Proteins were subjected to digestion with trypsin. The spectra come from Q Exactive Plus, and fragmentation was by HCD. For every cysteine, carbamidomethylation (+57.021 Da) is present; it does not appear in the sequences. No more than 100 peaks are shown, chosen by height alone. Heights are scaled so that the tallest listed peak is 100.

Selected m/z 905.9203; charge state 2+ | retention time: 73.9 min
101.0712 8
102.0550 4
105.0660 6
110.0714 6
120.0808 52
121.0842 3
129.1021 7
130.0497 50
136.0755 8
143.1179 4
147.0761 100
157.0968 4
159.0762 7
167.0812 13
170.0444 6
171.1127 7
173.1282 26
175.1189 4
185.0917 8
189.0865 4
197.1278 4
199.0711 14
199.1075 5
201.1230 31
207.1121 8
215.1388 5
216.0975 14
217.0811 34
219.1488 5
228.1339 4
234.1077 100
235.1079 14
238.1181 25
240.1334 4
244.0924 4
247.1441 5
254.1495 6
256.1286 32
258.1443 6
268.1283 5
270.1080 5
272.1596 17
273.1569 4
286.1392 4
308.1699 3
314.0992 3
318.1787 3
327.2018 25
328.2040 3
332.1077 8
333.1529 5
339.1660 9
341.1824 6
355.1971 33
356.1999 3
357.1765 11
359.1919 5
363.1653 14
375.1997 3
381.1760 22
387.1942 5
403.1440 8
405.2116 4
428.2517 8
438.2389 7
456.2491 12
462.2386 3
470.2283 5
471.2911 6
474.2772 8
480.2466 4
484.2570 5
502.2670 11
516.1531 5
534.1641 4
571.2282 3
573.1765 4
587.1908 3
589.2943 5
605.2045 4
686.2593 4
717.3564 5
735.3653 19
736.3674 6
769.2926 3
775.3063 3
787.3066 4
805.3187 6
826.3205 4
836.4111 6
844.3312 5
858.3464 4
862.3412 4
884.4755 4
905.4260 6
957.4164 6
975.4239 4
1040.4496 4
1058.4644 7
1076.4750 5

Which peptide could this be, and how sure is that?
SLASEDSDGLTPSAVFSQ (99%)

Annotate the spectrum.
- 101.0712: immonium Q
- 102.0550: immonium E
- 120.0808: immonium F
- 121.0842: immonium F isotope
- 130.0497: y1-NH3
- 143.1179: internal GL-CO
- 147.0761: y1
- 157.0968: internal PS-CO
- 159.0762: internal AS
- 167.0812: internal PS-H2O
- 171.1127: internal GL
- 173.1282: a2
- 185.0917: internal PS
- 197.1278: internal LT-H2O
- 199.1075: internal TP
- 201.1230: b2
- 207.1121: internal FS-CO
- 215.1388: internal LT
- 216.0975: y2-H2O
- 217.0811: y2-NH3
- 219.1488: internal VF-CO
- 234.1077: y2
- 235.1079: internal FS
- 238.1181: internal PSA-H2O
- 240.1334: internal SAV-H2O
- 247.1441: internal VF
- 254.1495: b3-H2O
- 256.1286: internal PSA
- 258.1443: internal SAV
- 272.1596: b3
- 286.1392: internal DGL
- 314.0992: internal SED-H2O
- 318.1787: internal AVF
- 332.1077: internal SED
- 341.1824: b4-H2O
- 355.1971: internal PSAV
- 356.1999: internal PSAV isotope
- 357.1765: internal TPSA
- 359.1919: b4
- 363.1653: y3-H2O
- 381.1760: y3
- 403.1440: internal ASED
- 405.2116: internal SAVF
- 462.2386: y4-H2O
- 470.2283: b5-H2O
- 480.2466: y4
- 502.2670: internal PSAVF
- 589.2943: internal PSAVFS
- 717.3564: y7-H2O
- 735.3653: y7
- 736.3674: y7 isotope
- 787.3066: b8-H2O
- 805.3187: b8
- 836.4111: y8
- 844.3312: b9-H2O
- 862.3412: b9
- 957.4164: b10-H2O
- 975.4239: b10
- 1058.4644: b11-H2O
- 1076.4750: b11

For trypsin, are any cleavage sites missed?
The peptide contains none.

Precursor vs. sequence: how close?
Compared with the calculated m/z (905.9207), the error amounts to -0.4 ppm.

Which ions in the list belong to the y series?
y1, y2, y3, y4, y7 and y8.

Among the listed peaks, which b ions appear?
b2, b3, b4, b8, b9, b10 and b11.